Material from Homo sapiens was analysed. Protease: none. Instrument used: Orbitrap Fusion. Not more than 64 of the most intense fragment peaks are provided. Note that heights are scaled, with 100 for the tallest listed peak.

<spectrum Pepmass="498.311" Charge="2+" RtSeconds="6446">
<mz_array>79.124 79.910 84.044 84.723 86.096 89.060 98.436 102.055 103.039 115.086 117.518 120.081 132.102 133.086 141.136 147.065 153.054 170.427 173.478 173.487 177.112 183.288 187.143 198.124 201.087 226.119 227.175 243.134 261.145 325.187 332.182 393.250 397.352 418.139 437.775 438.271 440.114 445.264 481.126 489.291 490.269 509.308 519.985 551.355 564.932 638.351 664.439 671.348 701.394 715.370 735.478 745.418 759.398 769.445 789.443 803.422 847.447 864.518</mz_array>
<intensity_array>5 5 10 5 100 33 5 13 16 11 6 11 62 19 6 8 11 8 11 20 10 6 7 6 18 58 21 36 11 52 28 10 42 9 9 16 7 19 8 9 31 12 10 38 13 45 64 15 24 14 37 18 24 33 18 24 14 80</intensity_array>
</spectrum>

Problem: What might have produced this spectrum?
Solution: LLPQVLAEL (98%)

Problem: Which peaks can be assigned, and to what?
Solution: 86.096: imm L/I | 864.518: b8+ | 664.439: b6+ | 132.102: y1+ | 226.119: int. PQ | 325.187: int. PQV | 638.351: int. PQVLAE | 551.355: b5+ | 735.478: b7+ | 243.134: y2-H2O+ | 769.445: y7+ | 332.182: y3+ | 227.175: b2+ | 445.264: y4+ | 201.087: int. AE | 438.271: int. LPQV | 102.055: imm E | 509.308: int. PQVLA | 261.145: y2+ | 84.044: imm E-H2O | 198.124: int. PQ-CO

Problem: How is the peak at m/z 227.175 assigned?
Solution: mz=227.175; ion=b2+; description=the first 2 residues (LL), charge 1+